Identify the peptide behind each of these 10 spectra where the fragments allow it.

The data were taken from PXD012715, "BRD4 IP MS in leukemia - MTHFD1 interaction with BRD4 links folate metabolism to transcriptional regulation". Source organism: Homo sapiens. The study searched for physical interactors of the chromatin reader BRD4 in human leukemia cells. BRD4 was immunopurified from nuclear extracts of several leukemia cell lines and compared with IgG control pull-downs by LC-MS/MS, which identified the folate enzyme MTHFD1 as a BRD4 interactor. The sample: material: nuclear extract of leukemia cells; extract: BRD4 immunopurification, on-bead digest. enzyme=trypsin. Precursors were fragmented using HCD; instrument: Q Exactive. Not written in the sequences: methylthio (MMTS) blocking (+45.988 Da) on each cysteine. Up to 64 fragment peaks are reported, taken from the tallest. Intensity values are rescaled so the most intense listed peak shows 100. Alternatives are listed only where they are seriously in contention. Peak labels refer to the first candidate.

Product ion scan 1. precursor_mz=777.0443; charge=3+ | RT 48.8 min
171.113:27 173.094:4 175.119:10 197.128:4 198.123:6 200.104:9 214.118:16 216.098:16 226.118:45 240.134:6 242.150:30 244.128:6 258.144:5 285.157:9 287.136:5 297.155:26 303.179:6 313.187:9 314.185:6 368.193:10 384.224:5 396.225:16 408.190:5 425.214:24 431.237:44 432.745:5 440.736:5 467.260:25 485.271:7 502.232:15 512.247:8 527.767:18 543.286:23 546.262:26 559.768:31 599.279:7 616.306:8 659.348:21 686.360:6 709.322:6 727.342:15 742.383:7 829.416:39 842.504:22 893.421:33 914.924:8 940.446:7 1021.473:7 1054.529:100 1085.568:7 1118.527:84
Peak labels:
b2 171.113
y1 175.119
int. PQ-CO 198.123
int. QA 200.104
int. AAA 214.118
int. QS 216.098
int. PQ 226.118
b3 242.150
int. AAT 244.128
int. AAAA 285.157
int. AQS 287.136
int. PQA 297.155
y2 303.179
b4 313.187
b5 384.224
int. PQAQ 425.214
y3 431.237
b6-H2O 467.260
b6 485.271
y8-H2O^2 502.232
int. PQAQS 512.247
y9-CH4SO^2 527.767
y4 546.262
y9^2 559.768
int. PQAQSS 599.279
y5 659.348
y6-CH4SO 742.383
y7-CH4SO 829.416
y7 893.421
y8 1021.473
y9-CH4SO 1054.529
y9 1118.527
Rank 1: VAAAATPQAQSSQPQSM(+15.99)LDQQR
Conf.: near certain, 99%
Chemical formula: C94H157N31O36S

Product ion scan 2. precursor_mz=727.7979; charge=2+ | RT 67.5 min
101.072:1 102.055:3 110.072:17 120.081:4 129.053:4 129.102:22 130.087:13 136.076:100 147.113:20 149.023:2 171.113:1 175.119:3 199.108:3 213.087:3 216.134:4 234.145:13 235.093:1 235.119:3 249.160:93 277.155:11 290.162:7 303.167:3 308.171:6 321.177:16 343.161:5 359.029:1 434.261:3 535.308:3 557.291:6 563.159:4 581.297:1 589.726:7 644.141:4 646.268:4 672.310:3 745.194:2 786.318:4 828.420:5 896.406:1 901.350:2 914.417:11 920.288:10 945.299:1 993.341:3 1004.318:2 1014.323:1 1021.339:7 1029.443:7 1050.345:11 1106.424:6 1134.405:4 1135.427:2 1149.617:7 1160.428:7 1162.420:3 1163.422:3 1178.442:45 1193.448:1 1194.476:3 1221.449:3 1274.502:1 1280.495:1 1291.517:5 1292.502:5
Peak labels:
imm Q 101.072
y1-H2O 129.102
y1-NH3 130.087
imm Y 136.076
y1 147.113
y2-H2O 216.134
y2 234.145
a2 249.160
b2 277.155
y3-H2O 303.167
y3 321.177
y4 434.261
y5 535.308
y10^2 589.726
y11^2 646.268
y6 672.310
y8-H2O 896.406
y8 914.417
b7 920.288
a8 993.341
b8-NH3 1004.318
b8 1021.339
y9 1029.443
y10-H2O 1160.428
y10 1178.442
b10 1221.449
y11-NH3 1274.502
y11 1291.517
Rank 1: YICDNQDTISSK and a sodium ion in place of a proton (+21.982 Da), position not fixed by the fragments
Conf.: very likely, 90%

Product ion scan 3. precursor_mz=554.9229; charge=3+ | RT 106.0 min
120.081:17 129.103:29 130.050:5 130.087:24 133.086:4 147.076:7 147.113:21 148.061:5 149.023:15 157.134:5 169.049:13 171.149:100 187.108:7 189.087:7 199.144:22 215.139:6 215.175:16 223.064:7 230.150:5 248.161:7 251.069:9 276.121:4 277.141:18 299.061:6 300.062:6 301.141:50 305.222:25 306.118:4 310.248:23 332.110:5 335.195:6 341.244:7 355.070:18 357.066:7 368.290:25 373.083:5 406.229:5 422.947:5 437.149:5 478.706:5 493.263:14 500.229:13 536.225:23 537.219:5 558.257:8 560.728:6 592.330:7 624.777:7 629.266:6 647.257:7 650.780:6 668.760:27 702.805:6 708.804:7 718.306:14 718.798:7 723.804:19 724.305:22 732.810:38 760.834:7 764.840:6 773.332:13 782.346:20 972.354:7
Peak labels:
imm F 120.081
y1-H2O 129.103
y1-NH3 130.087
y1 147.113
a2 171.149
int. VS 187.108
int. ST 189.087
b2 199.144
y2-H2O 230.150
y2 248.161
y3 335.195
y4 406.229
y5 493.263
y6 592.330
y11^2 624.777
y13-H2O^2 723.804
y13-NH3^2 724.305
y13^2 732.810
y14-H2O^2 773.332
y14^2 782.346
Rank 1: VVSEDFLQDVSASTK with a calcium ion in place of two protons (+37.947 Da); the site is not settled
Conf.: very likely, 90%

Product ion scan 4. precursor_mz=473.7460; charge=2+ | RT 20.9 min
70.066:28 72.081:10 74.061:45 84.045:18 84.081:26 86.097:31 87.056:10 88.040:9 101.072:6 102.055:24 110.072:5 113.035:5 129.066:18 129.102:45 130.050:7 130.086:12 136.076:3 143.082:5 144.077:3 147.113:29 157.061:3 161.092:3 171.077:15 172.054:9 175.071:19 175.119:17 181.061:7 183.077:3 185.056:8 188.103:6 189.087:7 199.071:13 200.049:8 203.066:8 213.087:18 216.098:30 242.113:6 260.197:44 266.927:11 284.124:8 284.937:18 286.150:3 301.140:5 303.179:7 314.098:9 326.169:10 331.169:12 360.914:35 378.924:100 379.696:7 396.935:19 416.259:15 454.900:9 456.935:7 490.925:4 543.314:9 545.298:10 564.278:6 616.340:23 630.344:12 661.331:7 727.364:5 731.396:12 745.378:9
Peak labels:
imm P 70.066
a1 74.061
imm K-NH3 84.081
imm L/I 86.097
imm N 87.056
imm D 88.040
y1-H2O 129.102
y1-NH3 130.086
y1 147.113
a2 188.103
b2-NH3 199.071
b2 216.098
y2 260.197
int. APD 284.124
int. PDL 326.169
y5 543.314
y6 630.344
y7 731.396
Rank 1: TNTSAPDLK
Conf.: near certain, 99%
Chemical formula: C39H67N11O16

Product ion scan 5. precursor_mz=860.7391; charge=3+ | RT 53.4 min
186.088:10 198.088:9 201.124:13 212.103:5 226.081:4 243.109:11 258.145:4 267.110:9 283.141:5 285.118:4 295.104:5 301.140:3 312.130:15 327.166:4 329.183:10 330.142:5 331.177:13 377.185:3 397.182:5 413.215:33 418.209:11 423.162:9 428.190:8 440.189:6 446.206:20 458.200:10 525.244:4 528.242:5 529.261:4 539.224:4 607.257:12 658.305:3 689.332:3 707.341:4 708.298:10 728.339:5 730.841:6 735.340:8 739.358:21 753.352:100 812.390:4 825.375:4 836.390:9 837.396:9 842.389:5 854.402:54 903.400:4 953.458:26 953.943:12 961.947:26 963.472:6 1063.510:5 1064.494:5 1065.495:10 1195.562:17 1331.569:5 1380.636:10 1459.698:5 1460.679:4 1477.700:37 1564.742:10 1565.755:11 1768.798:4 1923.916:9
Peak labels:
int. QG 186.088
b2 201.124
int. PGG 212.103
int. QN 243.109
y2-H2O 258.145
int. HE 267.110
int. QPG 283.141
int. TPQ 327.166
b3 329.183
int. QGGS 330.142
y6^2 377.185
int. PGQN 397.182
y3 413.215
int. GQNQ 428.190
int. PGGFS 446.206
int. PGQNQ 525.244
y4 528.242
b7 658.305
y13-NH3^2 730.841
y6-H2O 735.340
y13^2 739.358
y6 753.352
b9 812.390
y7-H2O 836.390
y7 854.402
y8 953.458
y18^2 961.947
y9-H2O 1063.510
y9-NH3 1064.494
y10 1195.562
y12 1380.636
y13-H2O 1459.698
y13-NH3 1460.679
y13 1477.700
y14 1564.742
y14+i 1565.755
y16 1768.798
Rank 1: SIQGGSQPGGFSPGQNQVTPQDHEK
Conf.: near certain, 99%
Chemical formula: C108H166N34O40

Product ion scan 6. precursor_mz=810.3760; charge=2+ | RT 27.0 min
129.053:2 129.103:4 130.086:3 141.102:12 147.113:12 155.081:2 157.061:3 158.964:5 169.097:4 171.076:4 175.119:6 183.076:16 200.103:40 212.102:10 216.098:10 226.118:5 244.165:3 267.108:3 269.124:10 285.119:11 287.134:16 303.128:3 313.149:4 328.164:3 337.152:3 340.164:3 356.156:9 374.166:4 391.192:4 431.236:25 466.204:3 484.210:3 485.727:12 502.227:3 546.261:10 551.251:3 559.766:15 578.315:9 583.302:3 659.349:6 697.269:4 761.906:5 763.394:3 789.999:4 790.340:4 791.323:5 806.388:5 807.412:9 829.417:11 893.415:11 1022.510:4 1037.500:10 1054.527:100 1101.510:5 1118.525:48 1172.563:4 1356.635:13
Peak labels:
y1 175.119
b2-NH3 183.076
b2 200.103
int. QS 216.098
int. QP 226.118
b3-H2O 269.124
int. QSS-H2O 285.119
b3 287.134
int. QSS 303.128
int. SQP 313.149
b4-H2O 356.156
b4 374.166
y3 431.236
b5-H2O 484.210
b5 502.227
y4 546.261
y9-NH3^2 551.251
y9^2 559.766
y5 659.349
y6 806.388
y7-CH4SO 829.417
y7 893.415
y9-CH4SO 1054.527
y9-NH3 1101.510
y9 1118.525
Rank 1: AQSSQPQSM(+15.99)LDQQR
Conf.: near certain, 99%
Chemical formula: C63H106N22O26S

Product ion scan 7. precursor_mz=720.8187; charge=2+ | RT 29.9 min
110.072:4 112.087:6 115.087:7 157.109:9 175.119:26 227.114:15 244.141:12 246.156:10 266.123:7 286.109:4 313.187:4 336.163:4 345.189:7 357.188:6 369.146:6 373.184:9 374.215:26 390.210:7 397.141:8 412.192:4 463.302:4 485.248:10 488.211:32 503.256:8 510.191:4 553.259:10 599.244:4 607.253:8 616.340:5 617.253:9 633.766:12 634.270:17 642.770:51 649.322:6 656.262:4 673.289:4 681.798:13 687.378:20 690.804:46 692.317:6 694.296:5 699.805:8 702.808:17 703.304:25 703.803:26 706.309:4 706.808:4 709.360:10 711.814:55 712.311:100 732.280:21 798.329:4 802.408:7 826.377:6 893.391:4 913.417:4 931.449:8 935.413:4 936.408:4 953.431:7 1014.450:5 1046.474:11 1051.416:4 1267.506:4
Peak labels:
imm R-NH3 112.087
y1-H2O 157.109
y1 175.119
b2-NH3 227.114
b2 244.141
y2 246.156
a3 345.189
y3-NH3 357.188
b3 373.184
y3 374.215
y4-H2O 485.248
b4 488.211
y4 503.256
y5 616.340
b11^2 633.766
b11^2+i 634.270
y6 687.378
precursor-H2O^2 711.814
precursor-NH3^2 712.311
y7 802.408
y8-H2O 935.413
y8-NH3 936.408
y8 953.431
Rank 1: SREDEDALEQAR plus a sodium ion in place of a proton (+21.982 Da), site not determined
Conf.: very likely, 90%

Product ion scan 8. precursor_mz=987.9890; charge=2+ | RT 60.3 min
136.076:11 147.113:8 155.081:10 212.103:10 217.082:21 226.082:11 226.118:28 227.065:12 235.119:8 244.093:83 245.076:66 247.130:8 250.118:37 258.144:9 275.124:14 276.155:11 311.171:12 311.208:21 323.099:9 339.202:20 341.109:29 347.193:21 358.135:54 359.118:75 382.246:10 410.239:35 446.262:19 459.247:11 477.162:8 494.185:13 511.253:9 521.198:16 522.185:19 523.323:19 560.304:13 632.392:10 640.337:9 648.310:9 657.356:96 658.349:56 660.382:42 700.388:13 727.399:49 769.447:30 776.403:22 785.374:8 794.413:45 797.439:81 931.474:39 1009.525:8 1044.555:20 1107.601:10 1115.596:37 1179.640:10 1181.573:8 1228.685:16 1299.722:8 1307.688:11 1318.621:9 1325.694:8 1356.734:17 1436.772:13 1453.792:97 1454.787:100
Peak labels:
imm Y 136.076
y1 147.113
int. PG 155.081
int. PN 212.103
b2-H2O 226.082
int. PGA 226.118
b2-NH3 227.065
int. HP 235.119
b2 244.093
int. HH-CO 247.130
y2-H2O 258.144
int. HH 275.124
y2 276.155
int. PNV 311.171
int. PGAI 339.202
b3-H2O 341.109
y3 347.193
b3 359.118
int. PGAIA 410.239
y4 446.262
int. AIHH 459.247
a4 494.185
int. PNVAE 511.253
b4 522.185
int. PGAIAI 523.323
y5 560.304
y6-NH3 640.337
y6 657.356
y14^2 727.399
y7-H2O 776.403
y7 794.413
y8 931.474
y9 1044.555
y10 1115.596
b11 1181.573
y11 1228.685
y12 1299.722
b12 1318.621
y13 1356.734
y14-NH3 1436.772
y14 1453.792
y14+i 1454.787
Rank 1: DQN(+0.98)YPGAIAIHHPNVAEK
Conf.: likely, 75%
Other contenders: DQ(+0.98)NYPGAIAIHHPNVAEK (long shot, 20%)
Localization is not certain.

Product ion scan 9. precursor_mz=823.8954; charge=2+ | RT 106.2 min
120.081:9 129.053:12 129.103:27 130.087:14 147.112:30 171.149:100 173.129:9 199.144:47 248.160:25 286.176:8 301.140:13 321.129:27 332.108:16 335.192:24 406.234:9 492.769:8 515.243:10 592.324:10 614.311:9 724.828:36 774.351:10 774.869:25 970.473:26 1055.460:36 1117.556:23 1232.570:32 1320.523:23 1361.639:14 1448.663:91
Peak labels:
imm F 120.081
y1-H2O 129.103
y1-NH3 130.087
y1 147.112
a2 171.149
b2 199.144
y2 248.160
b3 286.176
int. SED 332.108
y3 335.192
y4 406.234
y6 592.324
y13^2 724.828
y14^2 774.351
y9 970.473
b9 1055.460
y10 1117.556
y11 1232.570
y12 1361.639
y13 1448.663
Rank 1: VVSEDFLQDVSASTK, carrying a sodium ion in place of a proton (+21.982 Da) at an undetermined site
Conf.: very likely, 90%

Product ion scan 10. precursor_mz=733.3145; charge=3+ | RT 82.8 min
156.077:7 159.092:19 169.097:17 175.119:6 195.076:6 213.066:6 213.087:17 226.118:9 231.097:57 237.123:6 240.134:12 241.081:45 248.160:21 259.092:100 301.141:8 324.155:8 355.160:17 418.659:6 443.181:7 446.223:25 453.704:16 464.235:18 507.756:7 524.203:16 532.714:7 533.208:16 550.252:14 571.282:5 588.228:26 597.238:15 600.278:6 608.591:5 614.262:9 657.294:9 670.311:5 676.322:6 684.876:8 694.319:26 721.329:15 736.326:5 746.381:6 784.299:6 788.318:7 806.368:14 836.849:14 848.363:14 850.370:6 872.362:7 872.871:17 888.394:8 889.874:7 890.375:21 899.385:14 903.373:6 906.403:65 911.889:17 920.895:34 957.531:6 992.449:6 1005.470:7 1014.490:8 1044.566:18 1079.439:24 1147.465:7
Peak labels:
int. PA 169.097
int. PD 213.087
a2 231.097
int. PAA 240.134
b2-H2O 241.081
y2 248.160
b2 259.092
y4-H2O 446.223
y8^2 453.704
y4 464.235
y17^3 614.262
y6 694.319
y15^2 836.849
y16^2 872.362
y8-H2O 888.394
y8 906.403
y17-H2O^2 911.889
y17^2 920.895
y9 1005.470
Rank 1: EEVPAADLSDQVPDTESETK and a calcium ion in place of two protons (+37.947 Da), position not fixed by the fragments
Conf.: toss-up, 40%